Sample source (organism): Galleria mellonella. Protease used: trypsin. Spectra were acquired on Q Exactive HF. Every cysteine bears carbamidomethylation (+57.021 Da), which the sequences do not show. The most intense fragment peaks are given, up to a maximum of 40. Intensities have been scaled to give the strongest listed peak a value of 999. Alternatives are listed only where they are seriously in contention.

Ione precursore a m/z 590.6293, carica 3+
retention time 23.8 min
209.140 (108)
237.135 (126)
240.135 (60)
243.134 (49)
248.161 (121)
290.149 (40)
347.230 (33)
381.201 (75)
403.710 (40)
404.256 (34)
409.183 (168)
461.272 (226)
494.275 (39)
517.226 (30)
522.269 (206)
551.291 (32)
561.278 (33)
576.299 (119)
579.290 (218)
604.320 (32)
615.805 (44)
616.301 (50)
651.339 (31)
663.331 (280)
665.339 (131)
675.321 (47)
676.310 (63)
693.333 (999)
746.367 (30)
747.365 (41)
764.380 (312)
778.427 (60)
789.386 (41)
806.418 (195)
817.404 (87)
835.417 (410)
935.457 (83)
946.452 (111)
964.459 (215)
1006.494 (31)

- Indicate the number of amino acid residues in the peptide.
  Length: 18 residues.

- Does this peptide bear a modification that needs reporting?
  No, nothing to report.

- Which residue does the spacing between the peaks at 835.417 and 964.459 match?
  That is a gap of 129.042, so it matches glutamate (E) (residue mass 129.043).

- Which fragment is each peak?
  y2 +TK (248.161), y3 +V (347.230), y5 +GG (461.272), y6 +D (576.299), y7 +S (663.331), y8 +T (764.380), y9 +A (835.417), y10 +E (964.459), b2 +HV (237.135), b4 +GD (409.183), b5 +L (522.269), b6 +G (579.290), b6++ (290.149), b7 +N (693.333), b8 +I (806.418), b8++ (403.710), b9 +E (935.457), b10 +A (1006.494), y8-H2O (746.367), y9-H2O (817.404), y10-H2O (946.452), y13-H2O++ (615.805), b6-H2O (561.278), b7-H2O (675.321), b7-NH3 (676.310), b8-NH3 (789.386), a2 (209.140), a5 (494.275), a6 (551.291), a7 (665.339), a8 (778.427), internal-IE (243.134), y13-H2O++ isotope (616.301)

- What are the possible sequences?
  HVGDLGNIEATSDGGVTK
Reliability: confident

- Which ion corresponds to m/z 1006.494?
  m/z 1006.494 is b10: the first 10 residues (HVGDLGNIEA), charge 1+.

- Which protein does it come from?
  Superoxide dismutase [Cu-Zn] (LOC113511438, A0ABM3MW86), residues 79 to 96.

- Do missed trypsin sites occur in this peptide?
  None were missed.